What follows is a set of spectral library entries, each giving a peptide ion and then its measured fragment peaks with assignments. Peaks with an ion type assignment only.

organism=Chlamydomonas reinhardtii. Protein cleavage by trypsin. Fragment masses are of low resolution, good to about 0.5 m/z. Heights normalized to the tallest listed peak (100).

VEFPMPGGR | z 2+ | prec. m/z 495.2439
Mz=381.34 int=100 ion=y7++
Mz=614.38 int=86 ion=y6
Mz=761.41 int=43 ion=y7
Mz=376.17 int=40 ion=b3
Mz=229.11 int=36 ion=b2
Mz=615.31 int=29 ion=y6 M+1
Mz=762.40 int=26 ion=y7 M+1
Mz=386.23 int=13 ion=y4
Mz=377.22 int=9 ion=b3 M+1
Mz=486.47 int=9 ion=precursor-H2O++
Mz=201.14 int=9 ion=a2
Mz=604.20 int=7 ion=b5
Mz=307.85 int=4 ion=y6++
Mz=517.28 int=4 ion=y5
Estimated probability: 0.99

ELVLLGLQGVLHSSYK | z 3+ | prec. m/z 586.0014
Mz=595.03 int=100 ion=y11++
Mz=651.40 int=52 ion=y12++
Mz=550.40 int=39 ion=b5-H2O
Mz=707.91 int=33 ion=y13++
Mz=437.28 int=27 ion=b4-H2O or y8-NH3++
Mz=505.51 int=20 ion=y14+++
Mz=757.43 int=12 ion=y14++
Mz=324.21 int=11 ion=b3-H2O
Mz=551.32 int=11 ion=b5-H2O M+1
Mz=501.08 int=10 ion=y9-H2O++
Mz=509.90 int=9 ion=y9++
Mz=566.42 int=7 ion=y10++
Mz=734.47 int=6 ion=y6
Mz=890.51 int=6 ion=y8
Mz=484.32 int=3 ion=y4
Mz=607.42 int=3 ion=b6-H2O
Mz=621.35 int=3 ion=y5
Mz=891.59 int=3 ion=y8 M+1
Mz=455.36 int=3 ion=b4
Mz=243.10 int=3 ion=b2
Mz=445.72 int=2 ion=y8++
Estimated probability: 0.99